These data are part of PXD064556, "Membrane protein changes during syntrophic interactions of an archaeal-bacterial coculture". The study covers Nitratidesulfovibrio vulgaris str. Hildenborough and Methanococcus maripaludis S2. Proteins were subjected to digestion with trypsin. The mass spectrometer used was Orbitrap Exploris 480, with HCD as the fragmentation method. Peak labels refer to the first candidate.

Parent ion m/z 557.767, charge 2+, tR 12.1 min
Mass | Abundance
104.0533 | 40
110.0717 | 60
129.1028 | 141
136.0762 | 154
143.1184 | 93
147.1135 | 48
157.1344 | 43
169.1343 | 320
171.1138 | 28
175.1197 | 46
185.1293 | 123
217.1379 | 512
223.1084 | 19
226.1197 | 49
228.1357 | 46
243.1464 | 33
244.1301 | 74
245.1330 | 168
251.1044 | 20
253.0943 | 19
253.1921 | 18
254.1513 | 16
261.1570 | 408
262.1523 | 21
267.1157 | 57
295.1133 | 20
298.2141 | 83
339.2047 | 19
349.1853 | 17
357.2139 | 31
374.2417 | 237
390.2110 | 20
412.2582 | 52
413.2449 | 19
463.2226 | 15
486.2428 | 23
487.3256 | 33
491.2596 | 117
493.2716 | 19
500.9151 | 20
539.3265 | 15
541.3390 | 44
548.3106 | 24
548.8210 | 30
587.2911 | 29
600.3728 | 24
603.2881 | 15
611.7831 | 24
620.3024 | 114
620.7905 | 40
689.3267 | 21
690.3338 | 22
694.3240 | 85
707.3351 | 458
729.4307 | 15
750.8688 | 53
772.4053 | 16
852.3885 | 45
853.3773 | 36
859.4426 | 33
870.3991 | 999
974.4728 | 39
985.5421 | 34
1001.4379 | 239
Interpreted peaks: y1 = 175.12, y2 = 262.15, y3 = 390.21, y4 = 491.26, y5 = 620.30, y6 = 707.34, y7 = 870.40, y8 = 1001.44, b2 = 245.13, b7 = 853.38, y6-H2O = 689.33, y7-H2O = 852.39, a2 = 217.14, internal-YS-CO = 223.11, internal-YS = 251.10, internal-MY-CO = 267.12, internal-MY = 295.11, imm M = 104.05, imm Y = 136.08
Putative peptide: IMYSETQSR
Confidence in the match: 0.99
Chemical formula: C46H75N13O17S
Backbone bonds with an ion: 8 of 8
Organism: Methanococcus maripaludis
Measured neutral mass: 1113.519 Da
Order not fixed by the main ion series: none